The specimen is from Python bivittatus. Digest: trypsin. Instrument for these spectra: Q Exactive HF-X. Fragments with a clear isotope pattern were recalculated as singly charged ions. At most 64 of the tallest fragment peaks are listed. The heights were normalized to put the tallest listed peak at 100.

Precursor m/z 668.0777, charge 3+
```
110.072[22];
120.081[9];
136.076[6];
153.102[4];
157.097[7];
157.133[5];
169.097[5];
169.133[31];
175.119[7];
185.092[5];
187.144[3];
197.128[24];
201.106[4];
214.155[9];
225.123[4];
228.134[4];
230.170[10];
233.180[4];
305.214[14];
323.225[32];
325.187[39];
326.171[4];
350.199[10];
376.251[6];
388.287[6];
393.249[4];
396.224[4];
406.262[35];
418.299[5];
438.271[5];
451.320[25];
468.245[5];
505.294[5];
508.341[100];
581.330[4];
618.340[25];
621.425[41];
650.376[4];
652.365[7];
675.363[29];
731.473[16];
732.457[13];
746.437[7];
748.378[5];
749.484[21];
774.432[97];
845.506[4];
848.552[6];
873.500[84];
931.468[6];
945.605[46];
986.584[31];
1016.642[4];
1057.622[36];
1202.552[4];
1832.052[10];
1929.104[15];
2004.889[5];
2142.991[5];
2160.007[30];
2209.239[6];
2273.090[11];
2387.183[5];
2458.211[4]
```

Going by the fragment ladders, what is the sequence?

The precursor at m/z 668.0777, charge 3+, has a neutral mass of 2001.211 Da.

y series from the C-terminal end, starting value H2O + H+ (19.018):
y1 451.320: +432.302 = K(+304.21)
y2 508.341: +57.021 = G
y3 621.425: +113.084 = L/I
y4 749.484: +128.059 = Q
y5 848.552: +99.068 = V
y6 945.605: +97.053 = P
y7 1016.642: +71.037 = A
Delta (MH+ - last y): 985.58 = a gap that this step does not resolve

b series, N-terminal end first, starting from the mass of a proton (1.007):
b1 406.262: +405.255 = T with the terminal +304.21
b3 618.340: +212.078 = possibly D + P (order not shown)
b4 675.363: +57.023 = G
b5 774.432: +99.069 = V
b6 873.500: +99.068 = V
b7 986.584: +113.084 = L/I
b8 1057.622: +71.038 = A

From these steps alone: [TMTpro]-T[212.078]GVVLAPVQLGK[TMTpro]. L = Leu or Ile.

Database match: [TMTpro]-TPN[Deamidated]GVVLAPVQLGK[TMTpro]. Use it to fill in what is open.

PN[Deamidated] accounts for the 212.078 gap (calc. 212.080).
Peptide mass: 2001.212 Da (calculated).

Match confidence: confident, 98%
Ion assignments:
508.341: y2
774.432: b5
873.500: b6
945.605: y6
621.425: y3
325.187: int PVQ
1057.622: b8
406.262: b1
986.584: b7
169.133: int PV-CO
675.363: b4
451.320: y1
618.340: b3
197.128: int PV
749.484: y4
731.473: y4-H2O
305.214: whole tag
732.457: y4-NH3
157.097: int GV
746.437: a5
848.552: y5
169.097: int AP
468.245: int PN[Deamidated]GVV
438.271: int PVQL
228.134: int VQ
845.506: a6
396.224: int APVQ
1016.642: y7
581.330: int PN[Deamidated]GVVL